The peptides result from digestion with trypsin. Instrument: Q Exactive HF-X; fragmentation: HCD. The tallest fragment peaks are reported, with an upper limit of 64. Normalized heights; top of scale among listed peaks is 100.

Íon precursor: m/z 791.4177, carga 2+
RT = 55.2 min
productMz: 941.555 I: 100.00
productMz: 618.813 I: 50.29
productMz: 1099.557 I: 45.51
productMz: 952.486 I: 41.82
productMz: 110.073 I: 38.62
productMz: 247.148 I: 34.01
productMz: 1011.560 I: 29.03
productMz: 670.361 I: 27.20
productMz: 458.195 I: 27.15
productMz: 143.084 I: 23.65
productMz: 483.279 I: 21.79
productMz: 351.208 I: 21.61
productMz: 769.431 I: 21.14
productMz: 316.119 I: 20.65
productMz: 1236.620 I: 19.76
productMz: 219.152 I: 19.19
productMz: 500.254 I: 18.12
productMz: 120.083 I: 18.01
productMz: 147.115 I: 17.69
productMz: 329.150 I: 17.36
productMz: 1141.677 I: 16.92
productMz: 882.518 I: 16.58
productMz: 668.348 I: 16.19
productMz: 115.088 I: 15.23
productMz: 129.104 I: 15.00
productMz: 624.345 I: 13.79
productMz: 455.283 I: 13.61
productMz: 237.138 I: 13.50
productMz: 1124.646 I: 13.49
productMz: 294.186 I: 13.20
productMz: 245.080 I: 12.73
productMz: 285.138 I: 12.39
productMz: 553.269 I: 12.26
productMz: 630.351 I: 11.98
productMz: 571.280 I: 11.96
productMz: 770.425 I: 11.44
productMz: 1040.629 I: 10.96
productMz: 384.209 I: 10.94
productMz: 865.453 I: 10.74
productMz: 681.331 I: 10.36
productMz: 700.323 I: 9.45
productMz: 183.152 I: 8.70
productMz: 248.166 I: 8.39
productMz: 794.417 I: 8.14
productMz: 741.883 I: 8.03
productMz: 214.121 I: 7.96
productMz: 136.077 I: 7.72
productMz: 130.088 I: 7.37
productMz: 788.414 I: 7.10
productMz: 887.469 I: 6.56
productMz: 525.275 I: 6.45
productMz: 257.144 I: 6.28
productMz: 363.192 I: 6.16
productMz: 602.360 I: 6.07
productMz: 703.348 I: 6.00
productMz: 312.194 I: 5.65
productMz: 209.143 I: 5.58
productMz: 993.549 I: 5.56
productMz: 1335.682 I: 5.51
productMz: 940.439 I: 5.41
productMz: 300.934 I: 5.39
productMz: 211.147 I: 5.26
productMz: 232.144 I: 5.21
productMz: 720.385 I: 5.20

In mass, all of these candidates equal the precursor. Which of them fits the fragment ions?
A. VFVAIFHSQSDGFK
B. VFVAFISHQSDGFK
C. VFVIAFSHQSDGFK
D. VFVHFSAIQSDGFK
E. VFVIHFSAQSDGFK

D, VFVHFSAIQSDGFK. Matches among the b and y ions: 11 for A, 11 for B, 11 for C, 18 for D and 11 for E.

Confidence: very high, 99%
Marked peaks:
y11++: 618.813
y10: 1099.557
y9: 952.486
imm(H): 110.073
b2: 247.148
b9-H2O: 1011.560
b4: 483.279
y3: 351.208
y11: 1236.620
a2: 219.152
imm(F): 120.083
y1: 147.115
y12++: 668.348
y1-H2O: 129.104
a4: 455.283
int VH: 237.138
y2: 294.186
int HF: 285.138
y5: 553.269
b5: 630.351
int FVH: 384.209
y8: 865.453
y6: 681.331
y7: 794.417
y13++: 741.883
y1-NH3: 130.088
b7: 788.414
int HF-CO: 257.144
int VH-CO: 209.143
y12: 1335.682